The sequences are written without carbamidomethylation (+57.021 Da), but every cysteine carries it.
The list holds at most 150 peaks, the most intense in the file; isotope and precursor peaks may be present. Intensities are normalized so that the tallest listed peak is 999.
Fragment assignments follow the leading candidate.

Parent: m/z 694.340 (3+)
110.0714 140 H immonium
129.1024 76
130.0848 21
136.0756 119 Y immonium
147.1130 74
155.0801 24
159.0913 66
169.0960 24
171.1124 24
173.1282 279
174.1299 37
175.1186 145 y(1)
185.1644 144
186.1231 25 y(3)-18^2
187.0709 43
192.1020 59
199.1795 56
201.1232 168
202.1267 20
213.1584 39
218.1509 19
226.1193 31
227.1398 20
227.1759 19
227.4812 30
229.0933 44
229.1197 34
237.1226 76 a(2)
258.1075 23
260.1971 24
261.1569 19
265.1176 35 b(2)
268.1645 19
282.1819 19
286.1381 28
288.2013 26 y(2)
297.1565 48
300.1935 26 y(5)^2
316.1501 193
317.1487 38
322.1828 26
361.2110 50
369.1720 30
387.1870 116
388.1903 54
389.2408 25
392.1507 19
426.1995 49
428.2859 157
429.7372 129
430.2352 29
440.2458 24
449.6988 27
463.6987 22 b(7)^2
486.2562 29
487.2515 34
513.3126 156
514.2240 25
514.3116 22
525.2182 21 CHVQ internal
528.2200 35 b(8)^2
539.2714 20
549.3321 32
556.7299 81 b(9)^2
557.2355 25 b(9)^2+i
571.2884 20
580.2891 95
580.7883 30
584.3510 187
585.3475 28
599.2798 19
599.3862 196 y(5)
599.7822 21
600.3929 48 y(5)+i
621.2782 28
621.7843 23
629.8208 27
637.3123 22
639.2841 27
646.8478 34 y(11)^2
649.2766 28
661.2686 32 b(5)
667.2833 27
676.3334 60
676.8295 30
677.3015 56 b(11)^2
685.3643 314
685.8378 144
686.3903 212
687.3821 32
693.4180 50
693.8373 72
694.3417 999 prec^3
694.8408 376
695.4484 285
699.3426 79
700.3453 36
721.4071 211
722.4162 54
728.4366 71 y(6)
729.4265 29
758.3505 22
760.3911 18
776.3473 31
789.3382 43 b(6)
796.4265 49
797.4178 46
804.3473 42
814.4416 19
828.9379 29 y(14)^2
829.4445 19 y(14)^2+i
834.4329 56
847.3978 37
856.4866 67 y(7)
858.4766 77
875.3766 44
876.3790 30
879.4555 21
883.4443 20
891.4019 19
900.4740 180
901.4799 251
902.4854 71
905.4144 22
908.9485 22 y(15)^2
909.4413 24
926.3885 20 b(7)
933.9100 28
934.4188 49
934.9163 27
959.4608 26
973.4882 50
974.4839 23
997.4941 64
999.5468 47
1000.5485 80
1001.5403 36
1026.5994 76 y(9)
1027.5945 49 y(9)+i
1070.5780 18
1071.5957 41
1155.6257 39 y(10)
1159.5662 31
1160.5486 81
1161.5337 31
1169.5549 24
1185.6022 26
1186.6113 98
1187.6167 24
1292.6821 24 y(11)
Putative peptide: YTCHVQHEGLQEPLTLR (probable)
Theoretical neutral mass: 2080.0160 Da
Intensity explained: 26%
Backbone bonds with an ion: 12 of 16
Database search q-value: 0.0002
Likely co-fragmented peptide: SLDAVSQPAQELK [z=2] - 147.1130 (y(1)), 201.1232 (b(2)), 260.1971 (y(2)), 316.1501 (b(3)), 387.1870 (b(4)), 389.2408 (y(3)), 486.2562 (b(5)), 900.4740 (y(8)), 997.4941 (b(10)), 999.5468 (y(9)), 1070.5780 (y(10)), 1185.6022 (y(11))

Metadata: Material from Bos taurus was analysed. Digest: trypsin. Data were collected with HCD fragmentation on Q Exactive HF.